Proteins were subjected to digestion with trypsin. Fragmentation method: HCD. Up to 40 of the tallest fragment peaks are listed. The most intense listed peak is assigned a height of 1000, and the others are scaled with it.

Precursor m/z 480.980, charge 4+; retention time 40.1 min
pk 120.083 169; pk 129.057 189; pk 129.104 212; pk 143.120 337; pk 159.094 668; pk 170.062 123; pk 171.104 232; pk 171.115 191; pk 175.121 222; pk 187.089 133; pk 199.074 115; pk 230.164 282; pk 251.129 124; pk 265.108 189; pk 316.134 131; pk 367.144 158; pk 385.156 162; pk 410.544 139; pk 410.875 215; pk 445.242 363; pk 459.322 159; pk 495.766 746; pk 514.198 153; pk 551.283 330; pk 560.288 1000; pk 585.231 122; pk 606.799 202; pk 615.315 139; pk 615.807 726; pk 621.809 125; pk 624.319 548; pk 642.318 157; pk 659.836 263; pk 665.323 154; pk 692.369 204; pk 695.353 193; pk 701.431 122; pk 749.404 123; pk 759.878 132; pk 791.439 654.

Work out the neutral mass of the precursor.
1919.891 Da, obtained as 4 × (m/z − 1.00728).

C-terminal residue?
Arginine [R].

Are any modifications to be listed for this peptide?
No, nothing to report.

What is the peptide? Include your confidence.
ESWEAAQETWEDKRR, probability 99%

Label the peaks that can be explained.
[(560.29, "y8++"), (495.77, "y7++"), (615.81, "y9-NH3++"), (159.09, "imm. W"), (624.32, "y9++"), (445.24, "y6++"), (551.28, "y8-H2O++"), (230.16, "y3++"), (659.84, "y10++"), (175.12, "y1"), (695.35, "y11++"), (385.16, "b3-H2O"), (459.32, "y3"), (514.20, "b4-H2O"), (615.32, "y9-H2O++"), (759.88, "y12++"), (316.13, "int(WE)"), (199.07, "b2-H2O")]

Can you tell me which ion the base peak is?
The peak at m/z 560.288 is assigned to y8++, which represents the last 8 residues (ETWEDKRR), charge 2+.

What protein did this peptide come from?
Ecto-ADP-ribosyltransferase 5 (ART5, Q96L15), residues 66 to 80.